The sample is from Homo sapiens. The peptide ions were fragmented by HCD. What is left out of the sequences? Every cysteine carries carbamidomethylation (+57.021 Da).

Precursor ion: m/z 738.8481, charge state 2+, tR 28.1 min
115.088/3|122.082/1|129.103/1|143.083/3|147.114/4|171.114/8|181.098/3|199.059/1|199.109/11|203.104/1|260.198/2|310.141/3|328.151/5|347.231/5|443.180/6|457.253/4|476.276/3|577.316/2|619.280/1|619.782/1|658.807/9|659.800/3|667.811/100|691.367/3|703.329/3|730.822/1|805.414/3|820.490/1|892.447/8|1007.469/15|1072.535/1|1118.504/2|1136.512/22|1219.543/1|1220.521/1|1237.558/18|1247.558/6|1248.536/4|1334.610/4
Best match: AAPTEDSNNTESLK (confidence 99%)
PTMs: none | Chemical formula: C59H97N17O27 | Monoisotopic mass: 1475.6740 Da | Protein's organism: Homo sapiens
Ion assignments: 115.088 a2, 129.103 y1-H2O, 143.083 b2, 147.114 y1, 171.114 PT-CO internal, 181.098 PT-H2O internal, 199.109 PT internal, 260.198 y2, 310.141 PTE-H2O internal, 328.151 PTE internal, 347.231 y3, 443.180 PTED internal, 476.276 y4, 577.316 y5, 619.280 y11²⁺, 619.782 y11²⁺+i, 658.807 y12-H2O²⁺, 667.811 y12²⁺, 691.367 y6, 703.329 y13²⁺, 805.414 y7, 892.447 y8, 1007.469 y9, 1118.504 y10-H2O, 1136.512 y10, 1219.543 y11-H2O, 1220.521 y11-NH3, 1237.558 y11, 1334.610 y12